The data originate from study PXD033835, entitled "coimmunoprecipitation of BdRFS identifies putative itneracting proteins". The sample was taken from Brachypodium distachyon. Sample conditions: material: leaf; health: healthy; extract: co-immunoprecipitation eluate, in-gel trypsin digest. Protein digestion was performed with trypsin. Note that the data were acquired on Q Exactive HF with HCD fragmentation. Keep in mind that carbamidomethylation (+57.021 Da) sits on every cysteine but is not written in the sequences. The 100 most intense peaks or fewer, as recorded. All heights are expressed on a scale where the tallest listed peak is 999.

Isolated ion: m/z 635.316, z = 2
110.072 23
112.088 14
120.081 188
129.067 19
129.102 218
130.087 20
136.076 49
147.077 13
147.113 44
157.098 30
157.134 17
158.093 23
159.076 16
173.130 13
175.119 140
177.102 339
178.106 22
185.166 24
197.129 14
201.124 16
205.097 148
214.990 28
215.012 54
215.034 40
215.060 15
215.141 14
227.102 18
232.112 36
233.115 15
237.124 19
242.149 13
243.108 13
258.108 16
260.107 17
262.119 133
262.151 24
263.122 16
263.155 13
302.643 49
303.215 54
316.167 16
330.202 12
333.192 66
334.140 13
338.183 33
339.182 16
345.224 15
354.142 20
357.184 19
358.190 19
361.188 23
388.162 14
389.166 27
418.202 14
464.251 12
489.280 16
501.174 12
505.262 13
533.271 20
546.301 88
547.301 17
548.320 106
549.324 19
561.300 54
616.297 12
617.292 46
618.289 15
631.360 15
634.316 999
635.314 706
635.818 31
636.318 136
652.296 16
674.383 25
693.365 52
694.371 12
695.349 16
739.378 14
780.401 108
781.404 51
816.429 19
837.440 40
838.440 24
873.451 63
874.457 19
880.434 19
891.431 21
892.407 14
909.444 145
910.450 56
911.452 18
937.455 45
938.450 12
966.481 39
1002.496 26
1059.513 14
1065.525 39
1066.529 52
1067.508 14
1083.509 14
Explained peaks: y1 = 147.11 | y2 = 303.22 | y4 = 489.28 | y5 = 546.30 | y6 = 693.37 | y7 = 780.40 | y8 = 909.44 | y10 = 1065.53 | y10++ = 533.27 | b2 = 205.10 | b3 = 262.12 | b4 = 361.19 | y1-H2O = 129.10 | y1-NH3 = 130.09 | y6-H2O++ = 338.18 | y8-H2O = 891.43 | a2 = 177.10 | a4 = 333.19 | parent++ = 635.31 | int. GA = 129.07 | int. GV = 157.10 | imm(R-NH3) = 112.09 | imm(F) = 120.08 | a2 13C = 178.11 | b3 13C = 263.12 | y5 13C = 547.30 | parent++ 13C = 635.82 | y6 13C = 694.37 | y7 13C = 781.40 | y8 13C = 910.45 | y8 13C2 = 911.45 | y10 13C = 1066.53
Peptide matches:
1. GFGVESFGADRK, 0.99
Molecular formula: C56H84N16O18
Calculated mass: 1268.6149 Da
Matched intensity: 50%
Bond coverage: 9 of 11
Order taken from the database: G1-F2, A9-D10